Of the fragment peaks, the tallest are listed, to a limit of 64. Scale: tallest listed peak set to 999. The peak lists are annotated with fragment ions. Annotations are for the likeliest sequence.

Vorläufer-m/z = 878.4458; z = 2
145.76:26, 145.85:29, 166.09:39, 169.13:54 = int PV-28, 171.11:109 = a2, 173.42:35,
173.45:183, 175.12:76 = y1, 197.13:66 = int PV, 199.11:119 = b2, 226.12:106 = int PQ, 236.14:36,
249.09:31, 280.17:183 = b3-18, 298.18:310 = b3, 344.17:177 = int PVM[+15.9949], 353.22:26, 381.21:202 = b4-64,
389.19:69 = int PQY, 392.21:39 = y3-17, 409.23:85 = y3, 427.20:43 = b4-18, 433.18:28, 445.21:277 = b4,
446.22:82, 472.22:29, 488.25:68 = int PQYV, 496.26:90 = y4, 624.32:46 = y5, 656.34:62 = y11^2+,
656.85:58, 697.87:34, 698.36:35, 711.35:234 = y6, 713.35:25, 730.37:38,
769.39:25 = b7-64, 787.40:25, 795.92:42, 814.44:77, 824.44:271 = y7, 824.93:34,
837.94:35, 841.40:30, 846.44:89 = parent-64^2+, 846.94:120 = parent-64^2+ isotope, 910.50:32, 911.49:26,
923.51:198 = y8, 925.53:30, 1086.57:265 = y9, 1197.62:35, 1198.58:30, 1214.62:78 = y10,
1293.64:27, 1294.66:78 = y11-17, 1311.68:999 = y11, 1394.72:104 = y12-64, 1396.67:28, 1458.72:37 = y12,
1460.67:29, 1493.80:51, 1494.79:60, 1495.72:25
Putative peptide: TPVM[+15.9949]PQYVISQSPHR (very strong, 99%)
Modified residues: oxidation on M4
Precursor mass error: -0.2 ppm
Cleavages seen: 12 of 14
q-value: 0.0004
Protein match: L-lysine 2,3-aminomutase (kamA, Q8RHX4)
Position in protein: 340-354
Species: Fusobacterium nucleatum
Residues the ladder does not order: T1-P2, P13-H14

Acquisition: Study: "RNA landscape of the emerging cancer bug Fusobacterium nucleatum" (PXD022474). Organism of origin: Fusobacterium nucleatum subsp. nucleatum ATCC 23726. Recorded for this sample: strain: ATCC 23726. enzyme=trypsin. These are HCD spectra acquired on Orbitrap Fusion.